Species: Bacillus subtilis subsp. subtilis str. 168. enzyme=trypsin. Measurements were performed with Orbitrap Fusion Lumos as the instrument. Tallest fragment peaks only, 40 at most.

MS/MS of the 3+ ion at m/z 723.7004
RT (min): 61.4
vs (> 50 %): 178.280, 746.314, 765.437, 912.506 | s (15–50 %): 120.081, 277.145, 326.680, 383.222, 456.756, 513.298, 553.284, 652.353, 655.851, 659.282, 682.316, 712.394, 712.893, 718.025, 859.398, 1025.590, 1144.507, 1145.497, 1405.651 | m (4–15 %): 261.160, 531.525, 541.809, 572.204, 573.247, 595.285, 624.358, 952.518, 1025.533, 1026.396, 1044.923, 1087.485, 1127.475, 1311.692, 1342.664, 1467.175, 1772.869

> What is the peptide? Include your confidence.
RGNPQVIFIGNNISSSYM(+15.99)R
Confidence in the match: 99%
Runners-up: nothing close

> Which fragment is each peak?
746.314  y6
765.437  b7
912.506  b8
383.222  b7++
652.353  b6
456.756  b8++
712.893  b13++ iso1
859.398  y7
1025.590  b9
682.316  y6-CH4SO
659.282  y5
120.081  F immonium
277.145  b5++
655.851  b12++
712.394  b13++
1144.507  y10
718.025  precursor-NH3+++
553.284  b5
513.298  b9++
326.680  b6++
1087.485  y9
1127.475  y10-NH3
624.358  a6
595.285  y5-CH4SO
541.809  b10++
261.160  IF internal

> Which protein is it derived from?
Glucose-6-phosphate isomerase (pgi, P80860), residues 108 to 126.

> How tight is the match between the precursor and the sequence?
Taking 723.7005 as the calculated m/z, the error equals -0.1 ppm.

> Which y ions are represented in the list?
y5, y6, y7, y9 and y10.

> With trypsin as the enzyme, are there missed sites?
n = 1; after R1.